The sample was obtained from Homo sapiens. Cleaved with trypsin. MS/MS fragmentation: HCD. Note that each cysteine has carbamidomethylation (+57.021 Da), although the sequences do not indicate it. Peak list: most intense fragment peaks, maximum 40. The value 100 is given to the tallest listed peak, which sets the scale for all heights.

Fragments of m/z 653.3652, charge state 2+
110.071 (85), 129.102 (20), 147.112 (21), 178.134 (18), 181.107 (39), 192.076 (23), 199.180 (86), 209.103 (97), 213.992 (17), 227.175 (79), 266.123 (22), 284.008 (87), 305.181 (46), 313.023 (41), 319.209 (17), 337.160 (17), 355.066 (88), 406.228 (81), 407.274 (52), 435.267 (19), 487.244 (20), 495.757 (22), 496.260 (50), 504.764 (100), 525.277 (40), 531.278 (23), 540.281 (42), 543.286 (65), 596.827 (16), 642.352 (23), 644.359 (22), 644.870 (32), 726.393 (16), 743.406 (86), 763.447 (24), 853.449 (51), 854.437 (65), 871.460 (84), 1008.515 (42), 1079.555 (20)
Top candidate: LLAHQTVHTGTK (prob. 0.99)
Elemental formula: C57H96N18O17
Monoisotopic mass: 1304.7201 Da
Mass error: -3.2 ppm
Matched intensity: 77%
From protein: Zinc finger protein 707 (ZNF707, Q96C28)
Protein's organism: Homo sapiens
Stretches of unproven order: G10-T11
Assigned peaks: {"immonium H": 110.071, "y1-18": 129.102, "y1": 147.112, "internal AH-28": 181.107, "a2": 199.180, "internal AH": 209.103, "b2": 227.175, "internal HQ": 266.123, "y3": 305.181, "internal AHQ": 337.160, "y4": 406.228, "a4": 407.274, "b4": 435.267, "y9-18(2+)": 495.757, "y9(2+)": 504.764, "y5-18": 525.277, "y10-18(2+)": 531.278, "y10(2+)": 540.281, "y5": 543.286, "y11(2+)": 596.827, "y6": 642.352, "parent-18(2+)": 644.359, "y7": 743.406, "b7": 763.447, "y8-18": 853.449, "y8-17": 854.437, "y8": 871.460, "y9": 1008.515, "y10": 1079.555}